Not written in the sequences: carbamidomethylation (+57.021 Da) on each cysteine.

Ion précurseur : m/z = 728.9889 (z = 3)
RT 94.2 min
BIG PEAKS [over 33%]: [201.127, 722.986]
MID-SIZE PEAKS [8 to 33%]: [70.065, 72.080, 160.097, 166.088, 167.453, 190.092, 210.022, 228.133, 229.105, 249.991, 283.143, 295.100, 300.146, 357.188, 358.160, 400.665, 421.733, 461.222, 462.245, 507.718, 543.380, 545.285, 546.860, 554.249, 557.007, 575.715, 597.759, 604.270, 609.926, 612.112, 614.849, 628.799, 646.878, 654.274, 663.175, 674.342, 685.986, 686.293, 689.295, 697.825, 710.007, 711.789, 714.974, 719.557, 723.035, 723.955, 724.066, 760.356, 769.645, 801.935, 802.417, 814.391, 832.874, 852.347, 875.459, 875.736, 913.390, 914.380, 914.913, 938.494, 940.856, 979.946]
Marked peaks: none made
Suggested sequence: unidentified
Observed mass: 2183.945 Da

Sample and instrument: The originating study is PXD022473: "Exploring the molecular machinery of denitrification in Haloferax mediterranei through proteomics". The sample under study is from Haloferax mediterranei ATCC 33500. Recorded for this sample: strain: R-4 (ATCC 33500); material: membrane fraction (detergent micelles); genotype: wild type; treatment: anaerobic with 50 mM nitrate (denitrifying); time: 6 days anaerobic incubation; medium: 20% salt water with 0.5% yeast extract; extract: Triton X-100 solubilised membrane proteins; method: reversed-phase peptide LC, positive ESI QTOF, Auto MS/MS. Enzyme used for proteolysis: trypsin. Fragmentation mode: CID.